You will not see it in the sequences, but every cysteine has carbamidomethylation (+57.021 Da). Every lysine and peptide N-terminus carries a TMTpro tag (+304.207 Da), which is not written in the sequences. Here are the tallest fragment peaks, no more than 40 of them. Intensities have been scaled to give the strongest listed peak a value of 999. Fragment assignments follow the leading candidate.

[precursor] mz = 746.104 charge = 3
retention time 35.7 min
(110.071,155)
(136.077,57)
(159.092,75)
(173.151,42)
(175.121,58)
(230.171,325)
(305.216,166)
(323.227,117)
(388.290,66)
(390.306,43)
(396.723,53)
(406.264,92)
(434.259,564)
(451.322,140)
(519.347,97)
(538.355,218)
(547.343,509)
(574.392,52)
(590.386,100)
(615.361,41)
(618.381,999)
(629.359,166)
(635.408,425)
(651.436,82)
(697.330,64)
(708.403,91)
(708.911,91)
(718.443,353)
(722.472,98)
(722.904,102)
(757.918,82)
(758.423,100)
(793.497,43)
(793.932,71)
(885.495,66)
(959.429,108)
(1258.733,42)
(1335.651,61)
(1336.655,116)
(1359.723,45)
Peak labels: 451.322: y1 +K | 538.355: y2 +S | 651.436: y3 +I | 722.472: y4 +A | 629.359: b6²⁺ | 757.918: b8²⁺ +WA | 136.077: imm. Y | 159.092: imm. W | 305.216: whole tag | 758.423: b8²⁺ isotope
Match: KYGEGNWAAISK
Chance of being right: 0.99
Formula: C84[13C]21H165N19[15N]6O27
Bonds covered: 5 of 11
Source protein: Telomeric repeat-binding factor 2 (Terf2, O35144)
Location: 505-516
Taxon: Mus musculus
Precursor neutral mass: 2235.290 Da

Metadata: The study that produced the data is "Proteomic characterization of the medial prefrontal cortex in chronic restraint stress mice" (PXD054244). The sample derives from Mus musculus. Conditions of this sample: material: medial prefrontal cortex. Protease used: trypsin. For these measurements the instrument was Orbitrap Fusion Lumos.